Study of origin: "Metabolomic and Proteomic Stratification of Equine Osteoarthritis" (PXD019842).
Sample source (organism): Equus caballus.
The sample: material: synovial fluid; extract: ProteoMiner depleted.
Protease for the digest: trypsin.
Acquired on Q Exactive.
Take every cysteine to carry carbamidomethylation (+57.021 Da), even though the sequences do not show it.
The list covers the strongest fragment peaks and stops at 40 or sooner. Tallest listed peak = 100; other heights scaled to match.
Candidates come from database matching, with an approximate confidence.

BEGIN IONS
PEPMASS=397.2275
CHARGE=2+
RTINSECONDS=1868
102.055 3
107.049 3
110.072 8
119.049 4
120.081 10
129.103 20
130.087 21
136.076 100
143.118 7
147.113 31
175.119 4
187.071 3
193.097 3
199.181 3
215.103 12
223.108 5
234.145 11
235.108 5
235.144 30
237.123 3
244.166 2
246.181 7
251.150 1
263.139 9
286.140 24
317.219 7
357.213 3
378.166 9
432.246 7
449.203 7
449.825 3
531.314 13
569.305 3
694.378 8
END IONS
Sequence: VYVDAVK
Confidence: secure
Modified residues: none | Molecular formula: C37H60N8O11 | Precursor mass error: +2.9 ppm | Bonds covered: 6 of 6 | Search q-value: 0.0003 | Protein match: Apolipoprotein A-I (APOA1, A0A9L0RR06) | Residues: 40-46 | Precursor neutral mass: 792.440 Da | Cleavage: one end was not made by the enzyme
Marked peaks:
147.113 y1
246.181 y2
317.219 y3
432.246 y4
531.314 y5
694.378 y6
263.139 b2
129.103 y1-H2O
130.087 y1-NH3
235.144 a2
187.071 internal-DA
215.103 internal-VD
286.140 internal-VDA
378.166 internal-YVD
449.203 internal-YVDA
136.076 immonium Y